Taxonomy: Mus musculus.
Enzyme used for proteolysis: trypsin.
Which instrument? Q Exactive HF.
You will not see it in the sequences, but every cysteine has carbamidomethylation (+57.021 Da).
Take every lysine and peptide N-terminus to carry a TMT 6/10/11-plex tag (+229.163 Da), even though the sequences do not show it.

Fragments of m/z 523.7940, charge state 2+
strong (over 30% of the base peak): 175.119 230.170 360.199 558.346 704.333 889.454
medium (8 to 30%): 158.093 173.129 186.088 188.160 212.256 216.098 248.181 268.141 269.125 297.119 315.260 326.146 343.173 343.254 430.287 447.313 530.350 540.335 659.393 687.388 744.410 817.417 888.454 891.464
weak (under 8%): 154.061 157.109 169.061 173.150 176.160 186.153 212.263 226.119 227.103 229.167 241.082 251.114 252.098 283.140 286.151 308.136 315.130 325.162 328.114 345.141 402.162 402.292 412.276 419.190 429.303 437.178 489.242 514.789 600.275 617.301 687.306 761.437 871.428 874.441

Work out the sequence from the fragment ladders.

The neutral mass calculated from the precursor m/z 523.7940 and charge 2+ is 1045.573 Da.

y ladder from the C-terminus, baseline water + proton = 19.018:
y1 175.119: +156.101 = R
y3 360.199: +185.080 = possibly A + N, or G + Q (order not shown)
y4 489.242: +129.043 = E
y5 617.301: +128.059 = Q
y6 704.333: +87.032 = S
Delta mass, final y ion to intact peptide (MH+): 342.25 = L/I with the terminal +229.16

The b series is read from the N-terminus and starts from a proton (1.007):
b1 343.254: +342.247 = L/I with the terminal +229.16
b2 430.287: +87.033 = S
b3 558.346: +128.059 = Q
b4 687.388: +129.042 = E
b5 744.410: +57.022 = G
From the last b ion up to MH+ less water: 284.16 = possibly Q + R (order not shown)

Given the precursor mass, the b ion at 744.410 and the y ion at 175.119 break bonds that are 128.06 apart: Q

Answer: the peptide is ISQEGQR, with calculated mass 1045.572 Da. The ladders do not distinguish L from I.

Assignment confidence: 99%
Annotation: 157.109 is y1-H2O; 158.093 is y1-NH3; 175.119 is y1; 186.088 is int(GQ); 216.098 is int(SQ); 230.170 is tag ion; 286.151 is y2-NH3; 297.119 is int(QEG-H2O); 315.130 is int(QEG); 315.260 is a1; 343.173 is y3-NH3; 343.254 is b1; 345.141 is int(SQE); 360.199 is y3; 402.162 is int(SQEG); 402.292 is a2; 412.276 is b2-H2O; 430.287 is b2; 489.242 is y4; 514.789 is parent-H2O²⁺; 530.350 is a3; 540.335 is b3-H2O; 558.346 is b3; 600.275 is y5-NH3; 617.301 is y5; 659.393 is a4; 687.306 is y6-NH3; 687.388 is b4; 704.333 is y6; 744.410 is b5